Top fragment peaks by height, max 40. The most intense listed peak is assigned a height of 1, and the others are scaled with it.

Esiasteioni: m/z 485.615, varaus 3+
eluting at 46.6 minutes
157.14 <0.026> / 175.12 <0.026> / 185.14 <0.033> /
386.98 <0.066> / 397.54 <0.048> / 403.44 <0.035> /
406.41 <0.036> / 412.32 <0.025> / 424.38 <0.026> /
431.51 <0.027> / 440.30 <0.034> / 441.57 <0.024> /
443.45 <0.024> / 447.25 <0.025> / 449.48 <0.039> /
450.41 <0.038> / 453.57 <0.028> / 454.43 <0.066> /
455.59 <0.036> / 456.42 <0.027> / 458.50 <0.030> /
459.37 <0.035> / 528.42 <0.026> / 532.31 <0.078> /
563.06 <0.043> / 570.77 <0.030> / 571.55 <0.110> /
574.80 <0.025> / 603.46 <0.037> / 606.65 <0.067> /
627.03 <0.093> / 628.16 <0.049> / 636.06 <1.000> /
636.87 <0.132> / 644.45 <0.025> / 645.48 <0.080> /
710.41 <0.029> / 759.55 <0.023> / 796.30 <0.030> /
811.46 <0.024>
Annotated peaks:
y(1): 175.12
b(2): 185.14
y(6)^2: 386.98
b(7)^2: 406.41
y(7)^2: 443.45
y(9)^2: 571.55
y(10)-H2O^2: 627.03
y(10)^2: 636.06
y(5): 644.45
b(7): 811.46
Match: ALEQQIKELQVR
P(correct): 99%
Modifications: none
Molecular formula: C63H111N19O20
Monoisotopic mass: 1453.8253 Da
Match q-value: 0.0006
Order not shown by the fragments: A1-L2, E8-V11

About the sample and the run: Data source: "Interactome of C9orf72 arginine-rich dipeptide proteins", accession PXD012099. The analysed material came from Drosophila melanogaster. Conditions of this sample: material: brain (adult neurons); genotype: elavGS-driven polyPR (90-100 repeats) with GSTAP tag; treatment: bait: polyPR; extract: tandem affinity purification (GSTAP). Proteins were subjected to digestion with trypsin. Fragmentation: CID; instrument: LTQ Orbitrap Velos. Expect fragment mass errors of up to 0.5 m/z.